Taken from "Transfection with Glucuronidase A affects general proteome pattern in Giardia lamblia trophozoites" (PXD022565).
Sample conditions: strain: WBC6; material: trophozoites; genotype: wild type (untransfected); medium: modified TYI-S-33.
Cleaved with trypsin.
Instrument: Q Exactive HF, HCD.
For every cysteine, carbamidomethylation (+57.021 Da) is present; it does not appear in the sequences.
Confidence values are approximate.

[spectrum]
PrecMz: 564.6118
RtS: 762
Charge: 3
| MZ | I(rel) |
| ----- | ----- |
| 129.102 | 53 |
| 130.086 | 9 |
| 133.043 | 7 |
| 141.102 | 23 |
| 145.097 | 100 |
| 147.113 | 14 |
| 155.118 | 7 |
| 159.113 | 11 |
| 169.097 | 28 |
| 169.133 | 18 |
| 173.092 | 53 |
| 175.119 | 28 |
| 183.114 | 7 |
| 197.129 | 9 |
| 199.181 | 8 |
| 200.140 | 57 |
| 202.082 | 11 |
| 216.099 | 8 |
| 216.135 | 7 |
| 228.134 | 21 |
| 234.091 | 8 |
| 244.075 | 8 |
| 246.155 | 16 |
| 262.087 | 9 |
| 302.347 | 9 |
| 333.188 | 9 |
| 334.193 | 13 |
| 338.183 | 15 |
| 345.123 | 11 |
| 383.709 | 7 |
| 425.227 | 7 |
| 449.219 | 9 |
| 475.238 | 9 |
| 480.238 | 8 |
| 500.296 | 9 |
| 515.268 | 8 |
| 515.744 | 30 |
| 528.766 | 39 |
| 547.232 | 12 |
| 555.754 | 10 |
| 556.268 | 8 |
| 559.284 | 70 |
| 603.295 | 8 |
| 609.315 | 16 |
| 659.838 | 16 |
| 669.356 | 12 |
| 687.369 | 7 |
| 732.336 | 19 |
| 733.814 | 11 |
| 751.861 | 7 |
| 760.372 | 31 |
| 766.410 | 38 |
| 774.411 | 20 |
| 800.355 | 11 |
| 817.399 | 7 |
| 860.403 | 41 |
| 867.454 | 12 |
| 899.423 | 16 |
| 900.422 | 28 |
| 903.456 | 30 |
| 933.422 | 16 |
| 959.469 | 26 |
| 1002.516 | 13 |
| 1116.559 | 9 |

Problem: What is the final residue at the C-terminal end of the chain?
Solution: Residue: arginine (R).

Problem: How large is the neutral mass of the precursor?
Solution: Taking the proton mass 1.00728 off the m/z and then multiplying by 3 gives 1690.814 Da.

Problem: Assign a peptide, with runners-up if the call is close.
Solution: TASNTTNVESKPSEAR (almost certain)

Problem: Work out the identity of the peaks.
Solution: 145.097 a2, 559.284 y5, 173.092 b2, 760.372 y14²⁺, 903.456 y8, 175.119 y1, 900.422 b9-H2O, 774.411 y7, 609.315 y11²⁺, 246.155 y2, 659.838 y12²⁺, 1002.516 y9, 669.356 y6-H2O, 1116.559 y10, 687.369 y6, 751.861 y14-NH3²⁺

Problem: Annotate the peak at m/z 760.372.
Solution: The m/z 760.372 peak is y14²⁺, meaning the last 14 residues (SNTTNVESKPSEAR), charge 2+.